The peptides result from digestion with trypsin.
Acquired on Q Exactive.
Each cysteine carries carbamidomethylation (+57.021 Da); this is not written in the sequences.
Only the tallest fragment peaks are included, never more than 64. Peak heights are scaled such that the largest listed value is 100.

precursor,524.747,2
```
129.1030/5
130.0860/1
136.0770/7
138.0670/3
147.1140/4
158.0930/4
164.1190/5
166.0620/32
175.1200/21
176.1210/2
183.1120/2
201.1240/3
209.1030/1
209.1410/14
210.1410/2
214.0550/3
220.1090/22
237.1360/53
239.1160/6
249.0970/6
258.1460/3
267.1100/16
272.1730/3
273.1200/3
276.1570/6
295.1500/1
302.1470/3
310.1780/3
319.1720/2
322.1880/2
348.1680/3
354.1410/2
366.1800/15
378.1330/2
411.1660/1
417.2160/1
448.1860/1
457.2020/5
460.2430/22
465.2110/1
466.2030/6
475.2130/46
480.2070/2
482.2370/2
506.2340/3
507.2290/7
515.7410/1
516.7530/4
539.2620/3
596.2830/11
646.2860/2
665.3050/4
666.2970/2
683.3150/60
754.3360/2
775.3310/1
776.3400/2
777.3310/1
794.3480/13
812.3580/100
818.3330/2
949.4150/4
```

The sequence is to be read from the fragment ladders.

For precursor m/z 524.747 and charge 2+: neutral mass 1047.479 Da.

y ions, from the C-terminus, starting at water plus a proton (19.018):
y1 175.1200: +156.1022 = R
y3 319.1720: +144.0520 = possibly G + S
y4 482.2370: +163.0650 = Y
y5 539.2620: +57.0250 = G
y6 596.2830: +57.0210 = G
y7 683.3150: +87.0320 = S
y8 812.3580: +129.0430 = E
y9 949.4150: +137.0570 = H
Delta (MH+ - last y): 99.07 = V

From a start of one proton (1.007), the b ions read from the N-terminal end:
b2 237.1360: +236.1287 = possibly H + V
b3 366.1800: +129.0440 = E

Together the steps give VHESGGY<144.0520>R, with each open stretch written as its mass.

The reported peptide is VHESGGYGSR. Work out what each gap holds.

GS accounts for the 144.0520 gap (calc. 144.053).
The whole peptide comes to 1047.473 Da, against 1047.479 measured.

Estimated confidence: 99%
Peak assignments: [(812.3580, "y(8)"), (683.3150, "y(7)"), (237.1360, "b(2)"), (475.2130, "y(9)++"), (175.1200, "y(1)"), (267.1100, "int HE"), (366.1800, "b(3)"), (209.1410, "a(2)"), (794.3480, "y(8)-H2O"), (596.2830, "y(6)"), (136.0770, "imm. Y"), (466.2030, "y(9)-H2O++"), (239.1160, "int HE-CO"), (158.0930, "y(1)-NH3"), (665.3050, "y(7)-H2O"), (949.4150, "y(9)"), (348.1680, "b(3)-H2O"), (539.2620, "y(5)"), (302.1470, "y(3)-NH3"), (176.1210, "y(1) iso1"), (319.1720, "y(3)"), (482.2370, "y(4)"), (354.1410, "int HES"), (411.1660, "int HESG"), (515.7410, "parent-H2O++"), (465.2110, "y(4)-NH3")]